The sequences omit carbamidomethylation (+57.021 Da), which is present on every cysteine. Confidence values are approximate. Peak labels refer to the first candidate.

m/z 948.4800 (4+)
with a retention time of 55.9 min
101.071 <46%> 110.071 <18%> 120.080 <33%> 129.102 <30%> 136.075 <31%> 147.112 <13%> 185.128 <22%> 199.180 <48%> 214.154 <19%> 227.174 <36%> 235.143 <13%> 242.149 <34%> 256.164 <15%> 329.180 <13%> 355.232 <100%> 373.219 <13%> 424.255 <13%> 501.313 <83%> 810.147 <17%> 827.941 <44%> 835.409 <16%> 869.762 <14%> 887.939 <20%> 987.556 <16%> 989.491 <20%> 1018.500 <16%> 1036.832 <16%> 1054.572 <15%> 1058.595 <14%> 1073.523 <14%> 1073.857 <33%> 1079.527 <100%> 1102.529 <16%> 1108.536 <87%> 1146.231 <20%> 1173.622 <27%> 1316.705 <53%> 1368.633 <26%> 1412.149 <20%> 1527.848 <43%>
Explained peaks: y1 +K at 147.11 | y4 +PTR at 501.31 | y14++ at 827.94 | y23+++ at 869.76 | y30+++ at 1079.53 | y31+++ +S at 1108.54 | y32+++ +I at 1146.23 | b2 +LL at 227.17 | b3 +Q at 355.23 | y1-H2O at 129.10 | y18-H2O++ at 1073.52 | a2 at 199.18 | int. AI at 185.13 | int. LQ-CO at 214.15 | int. LQ at 242.15 | int. VVG at 256.16 | int. QIS at 329.18 | imm(Q) at 101.07 | imm(F) at 120.08
Assignment: LLQISPSSGTTVTSVVGFSCDGMRPEAIRQDPTRK (prob. 0.60); else none of these (prob. 0.40)
Precursor neutral mass: 3789.891 Da

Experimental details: The sample under study is from Homo sapiens. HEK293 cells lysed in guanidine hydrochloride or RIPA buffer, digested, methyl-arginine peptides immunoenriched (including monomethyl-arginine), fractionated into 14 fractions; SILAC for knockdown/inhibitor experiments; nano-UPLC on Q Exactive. Recorded for this sample: strain: HEK293; material: cells; extract: total proteome; method: SILAC labelling; fraction: 12. Proteins were proteolysed with trypsin. How were the ions fragmented? By HCD.